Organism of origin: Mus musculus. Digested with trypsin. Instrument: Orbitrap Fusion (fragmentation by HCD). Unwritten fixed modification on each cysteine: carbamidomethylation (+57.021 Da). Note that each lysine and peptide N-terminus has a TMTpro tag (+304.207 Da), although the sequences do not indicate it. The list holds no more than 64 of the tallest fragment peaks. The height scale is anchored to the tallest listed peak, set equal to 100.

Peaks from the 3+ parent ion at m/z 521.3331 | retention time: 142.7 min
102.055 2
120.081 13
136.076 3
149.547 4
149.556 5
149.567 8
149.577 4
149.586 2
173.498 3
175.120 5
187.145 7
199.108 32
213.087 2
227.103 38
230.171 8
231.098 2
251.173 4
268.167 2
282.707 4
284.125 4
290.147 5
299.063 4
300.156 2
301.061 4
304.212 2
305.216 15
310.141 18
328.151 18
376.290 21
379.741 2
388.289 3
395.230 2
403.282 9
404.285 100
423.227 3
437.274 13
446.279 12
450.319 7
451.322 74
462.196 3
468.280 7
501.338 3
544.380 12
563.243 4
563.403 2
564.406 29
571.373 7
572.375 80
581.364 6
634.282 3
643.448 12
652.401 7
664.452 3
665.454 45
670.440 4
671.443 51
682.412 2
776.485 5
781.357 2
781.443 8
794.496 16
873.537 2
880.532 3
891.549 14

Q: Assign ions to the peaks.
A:
ion	m/z
imm(E)	102.055
int. PE-CO	199.108
int. ET-H2O	213.087
int. PE	227.103
int. ET	231.098
int. PAV	268.167
y2++	282.707
whole tag	305.216
int. PET-H2O	310.141
int. PET	328.151
a1	376.290
b1	404.285
y5-H2O++	437.274
y5++	446.279
y1	451.322
b2	501.338
a3	544.380
y2	564.406
b3	572.375
a4	643.448
y3	665.454
b4	671.443
y4-H2O	776.485
y4	794.496
y5-H2O	873.537
y5	891.549

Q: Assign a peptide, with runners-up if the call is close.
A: {"VPAVPETLK": "99%"}

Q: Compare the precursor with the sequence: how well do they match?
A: Expected m/z 521.3318; deviation +2.5 ppm.

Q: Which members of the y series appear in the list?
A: y1, y2, y3, y4 and y5.

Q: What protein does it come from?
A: Large ribosomal subunit protein uL30 (Rpl7, P14148), residues 33 to 41.

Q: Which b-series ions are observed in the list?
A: b1, b2, b3 and b4.